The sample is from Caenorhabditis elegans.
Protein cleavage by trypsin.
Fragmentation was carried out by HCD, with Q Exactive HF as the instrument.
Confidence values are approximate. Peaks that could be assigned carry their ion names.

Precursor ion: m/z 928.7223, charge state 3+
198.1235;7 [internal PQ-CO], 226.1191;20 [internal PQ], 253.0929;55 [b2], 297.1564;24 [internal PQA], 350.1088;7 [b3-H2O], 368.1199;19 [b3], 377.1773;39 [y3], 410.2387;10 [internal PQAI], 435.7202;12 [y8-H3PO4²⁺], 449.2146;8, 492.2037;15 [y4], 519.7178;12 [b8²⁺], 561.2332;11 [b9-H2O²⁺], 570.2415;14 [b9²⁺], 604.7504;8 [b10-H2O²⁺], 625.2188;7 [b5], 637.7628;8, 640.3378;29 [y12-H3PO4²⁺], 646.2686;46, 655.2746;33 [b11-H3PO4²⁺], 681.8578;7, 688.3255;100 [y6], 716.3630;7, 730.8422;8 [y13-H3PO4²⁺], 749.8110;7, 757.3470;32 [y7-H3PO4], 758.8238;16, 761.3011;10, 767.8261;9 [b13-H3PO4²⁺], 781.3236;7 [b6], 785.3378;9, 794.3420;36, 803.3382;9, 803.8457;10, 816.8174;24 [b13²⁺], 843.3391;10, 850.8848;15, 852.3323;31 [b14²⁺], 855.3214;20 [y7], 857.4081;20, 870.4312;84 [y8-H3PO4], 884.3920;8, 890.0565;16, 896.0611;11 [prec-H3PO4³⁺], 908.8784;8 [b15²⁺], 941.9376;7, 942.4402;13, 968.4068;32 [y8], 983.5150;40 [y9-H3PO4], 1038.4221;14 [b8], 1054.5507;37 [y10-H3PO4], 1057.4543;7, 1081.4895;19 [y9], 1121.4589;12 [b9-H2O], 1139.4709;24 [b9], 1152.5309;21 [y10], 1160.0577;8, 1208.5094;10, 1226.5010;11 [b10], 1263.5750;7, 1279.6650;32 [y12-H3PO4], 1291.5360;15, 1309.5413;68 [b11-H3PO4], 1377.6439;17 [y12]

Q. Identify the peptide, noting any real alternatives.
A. DHDQERQETST[Phospho]PQAILS[Phospho]PVDSDR
P(correct): 95%
Could also be: DHDQERQETS[Phospho]TPQAILS[Phospho]PVDSDR (confidence 5%)
Positional isomers that this scan does not fully resolve.